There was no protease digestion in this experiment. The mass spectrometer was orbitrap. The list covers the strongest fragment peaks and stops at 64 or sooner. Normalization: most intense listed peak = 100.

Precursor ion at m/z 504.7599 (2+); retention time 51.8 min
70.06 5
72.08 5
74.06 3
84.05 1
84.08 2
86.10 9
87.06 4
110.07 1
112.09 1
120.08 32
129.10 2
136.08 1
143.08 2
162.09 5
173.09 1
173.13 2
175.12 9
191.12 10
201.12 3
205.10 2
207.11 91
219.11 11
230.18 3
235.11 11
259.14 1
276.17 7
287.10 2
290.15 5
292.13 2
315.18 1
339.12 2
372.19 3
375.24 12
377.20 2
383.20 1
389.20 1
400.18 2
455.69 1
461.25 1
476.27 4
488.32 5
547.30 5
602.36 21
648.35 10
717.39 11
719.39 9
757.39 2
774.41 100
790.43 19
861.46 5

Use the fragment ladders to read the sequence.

Since the precursor at m/z 504.7599 has charge 2+, its neutral mass is 1007.505 Da.

y series from the C-terminal end, starting value H2O + H+ (19.018):
y1 175.12: +156.10 = R
y2 276.17: +101.05 = T
y3 375.24: +99.07 = V
y4 488.32: +113.08 = L/I
y5 602.36: +114.04 = N
y6 717.39: +115.03 = D
y7 774.41: +57.02 = G
Gap between the last y ion and the whole peptide (MH+): 234.10 = tentatively A + Y, or F + S, or H + P, order unknown

b series, read from the N-terminus, beginning at a proton (1.007):
b2 235.11: +234.10 = tentatively A + Y, or F + S, or H + P, order unknown
b3 292.13: +57.02 = G

Partial sequence: [234.10]GDNLVTR. L is written for L/I.

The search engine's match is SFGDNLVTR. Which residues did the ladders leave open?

234.10: SF, 234.100 by calculation
Calculated mass 1007.504 Da; observed 1007.505 Da.

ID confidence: confident, 99%
Marked peaks: immonium V (72.08) | immonium T (74.06) | immonium L/I (86.10) | immonium N (87.06) | immonium R-NH3 (112.09) | immonium F (120.08) | internal VT-CO (173.13) | y1 (175.12) | internal VT (201.12) | internal FG (205.10) | a2 (207.11) | b2 (235.11) | y2 (276.17) | internal GDN (287.10) | b3 (292.13) | y3 (375.24) | internal GDNL (400.18) | y8++ (461.25) | y4 (488.32) | y5 (602.36) | y6 (717.39) | y7-NH3 (757.39) | y7 (774.41)